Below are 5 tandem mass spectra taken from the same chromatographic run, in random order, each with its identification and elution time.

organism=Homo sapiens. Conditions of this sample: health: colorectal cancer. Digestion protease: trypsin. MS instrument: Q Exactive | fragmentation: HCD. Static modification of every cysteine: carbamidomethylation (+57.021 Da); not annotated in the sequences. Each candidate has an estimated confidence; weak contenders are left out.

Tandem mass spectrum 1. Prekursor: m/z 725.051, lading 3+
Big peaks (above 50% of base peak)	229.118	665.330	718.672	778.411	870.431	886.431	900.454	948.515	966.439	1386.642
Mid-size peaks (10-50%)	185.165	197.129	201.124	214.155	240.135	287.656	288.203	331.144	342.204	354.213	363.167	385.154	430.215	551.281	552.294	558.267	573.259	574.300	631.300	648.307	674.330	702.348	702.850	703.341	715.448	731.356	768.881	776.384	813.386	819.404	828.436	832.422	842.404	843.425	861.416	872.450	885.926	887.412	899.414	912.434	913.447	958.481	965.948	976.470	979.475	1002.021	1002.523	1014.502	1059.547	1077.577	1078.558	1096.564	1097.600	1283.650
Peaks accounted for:
y4	551.281
y5	665.330
y6	778.411
y8	948.515
y9	1077.577
y18²⁺	1002.021
b3	331.144
b4	430.215
b8	843.425
b9	900.454
b11	1096.564
y5-NH3	648.307
y9-H2O	1059.547
b11-H2O	1078.558
y18²⁺+i	1002.523
Sequences that fit:
* AVCVLKGDGPVQ[Deamidated]GIINFEQK 0.90
* AVCVLKGDGPVQGIINFEQK selected as M+1 0.10
Either deamidation, or the instrument picked a heavier isotope.
RT (min): 62.3

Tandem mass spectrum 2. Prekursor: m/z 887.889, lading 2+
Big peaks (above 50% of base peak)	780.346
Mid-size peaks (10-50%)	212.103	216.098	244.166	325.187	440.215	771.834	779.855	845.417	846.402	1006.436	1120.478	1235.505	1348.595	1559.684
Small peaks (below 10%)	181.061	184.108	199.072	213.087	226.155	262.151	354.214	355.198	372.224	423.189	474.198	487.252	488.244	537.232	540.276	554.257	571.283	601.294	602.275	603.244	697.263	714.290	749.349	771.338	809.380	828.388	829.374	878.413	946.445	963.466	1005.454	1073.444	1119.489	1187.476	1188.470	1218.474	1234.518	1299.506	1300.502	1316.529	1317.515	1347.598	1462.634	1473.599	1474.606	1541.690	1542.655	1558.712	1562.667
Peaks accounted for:
y2	244.166
y3	372.224
y4	487.252
y5	602.275
y6	749.349
y7	846.402
y8	1006.436
y9	1120.478
y10	1235.505
y11	1348.595
y12	1462.634
y13	1559.684
y13²⁺	780.346
b2	216.098
b5	540.276
y2-H2O	226.155
y3-H2O	354.214
y3-NH3	355.198
y7-H2O	828.388
y7-NH3	829.374
y10-NH3	1218.474
y13-NH3	1542.655
y13-H2O²⁺	771.338
y13-NH3²⁺	771.834
b2-NH3	199.072
int. PN-CO	184.108
int. PN	212.103
int. PNL	325.187
int. PNLD	440.215
int. PNLDN	554.257
int. PFN[Deamidated]DQ	603.244
int. PNLDNC	714.290
Sequences that fit:
* SQPNLDNCPFN[Deamidated]DQPK 0.95
RT (min): 38.0

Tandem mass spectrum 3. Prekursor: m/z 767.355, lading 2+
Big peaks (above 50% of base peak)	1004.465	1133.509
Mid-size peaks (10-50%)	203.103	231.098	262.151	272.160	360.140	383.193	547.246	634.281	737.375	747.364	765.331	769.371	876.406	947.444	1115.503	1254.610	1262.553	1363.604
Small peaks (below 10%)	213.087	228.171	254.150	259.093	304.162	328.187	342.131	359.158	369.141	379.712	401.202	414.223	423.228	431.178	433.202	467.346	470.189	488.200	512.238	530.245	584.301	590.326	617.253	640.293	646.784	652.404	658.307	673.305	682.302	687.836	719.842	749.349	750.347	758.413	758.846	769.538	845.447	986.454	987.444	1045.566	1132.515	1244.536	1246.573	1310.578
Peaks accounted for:
y2	304.162
y3	433.202
y4	547.246
y5	634.281
y6	747.364
y7	876.406
y8	947.444
y9	1004.465
y10	1133.509
y11	1262.553
y12	1363.604
y12²⁺	682.302
b3	272.160
b4	401.202
b5	530.245
b7	658.307
y5-NH3	617.253
y9-H2O	986.454
y10-H2O	1115.503
y11-H2O	1244.536
b3-H2O	254.150
b4-H2O	383.193
b5-H2O	512.238
b7-H2O	640.293
parent-NH3²⁺	758.846
int. TE-CO	203.103
int. TE-H2O	213.087
int. TE	231.098
int. EQ[Deamidated]	259.093
int. TEQ[Deamidated]-H2O	342.131
int. TEQ[Deamidated]	360.140
Sequences that fit:
* AVTEQ[Deamidated]GAELSNEER 0.99
RT (min): 26.7

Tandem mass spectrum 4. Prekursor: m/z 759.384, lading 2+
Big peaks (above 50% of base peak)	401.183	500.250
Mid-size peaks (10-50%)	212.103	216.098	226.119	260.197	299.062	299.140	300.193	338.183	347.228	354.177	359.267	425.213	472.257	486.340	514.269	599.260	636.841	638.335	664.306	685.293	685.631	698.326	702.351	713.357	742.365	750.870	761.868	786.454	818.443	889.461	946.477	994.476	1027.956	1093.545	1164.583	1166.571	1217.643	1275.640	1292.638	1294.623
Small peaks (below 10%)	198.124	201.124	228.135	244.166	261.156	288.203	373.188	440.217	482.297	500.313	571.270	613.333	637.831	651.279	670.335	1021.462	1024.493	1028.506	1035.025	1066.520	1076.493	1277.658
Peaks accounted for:
y2	288.203
y4	486.340
y8	946.477
y9	1093.545
y10	1164.583
y11	1292.638
b2	226.119
b3	354.177
b4	425.213
a2	198.124
parent-NH3²⁺	750.870
Sequences that fit:
* PQQAFCNADVVIR 0.99
RT (min): 43.2

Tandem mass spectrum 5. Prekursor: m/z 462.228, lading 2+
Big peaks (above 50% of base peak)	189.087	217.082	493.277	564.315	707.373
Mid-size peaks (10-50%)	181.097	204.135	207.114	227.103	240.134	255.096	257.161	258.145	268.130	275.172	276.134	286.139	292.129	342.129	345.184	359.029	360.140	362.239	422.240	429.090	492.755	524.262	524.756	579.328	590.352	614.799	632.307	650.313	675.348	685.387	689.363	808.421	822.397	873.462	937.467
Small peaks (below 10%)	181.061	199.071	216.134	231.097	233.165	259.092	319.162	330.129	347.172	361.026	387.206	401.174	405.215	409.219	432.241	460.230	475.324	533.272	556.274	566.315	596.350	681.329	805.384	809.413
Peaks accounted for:
y2	275.172
y3	422.240
y4	493.277
y5	564.315
y6	707.373
y7	822.397
b2	217.082
b3	360.140
y2-H2O	257.161
y2-NH3	258.145
y3-NH3	405.215
y6-H2O	689.363
y6-H2O²⁺	345.184
b2-H2O	199.071
b3-H2O	342.129
a2	189.087
int. DE[Methyl]-CO	231.097
int. DE[Methyl]	259.092
int. E[Methyl]AA-H2O	268.130
int. FQ	276.134
int. E[Methyl]AA	286.139
int. DE[Methyl]A	330.129
int. AFQ	347.172
Sequences that fit:
* TDE[Methyl]AAFQK 0.90
RT (min): 24.7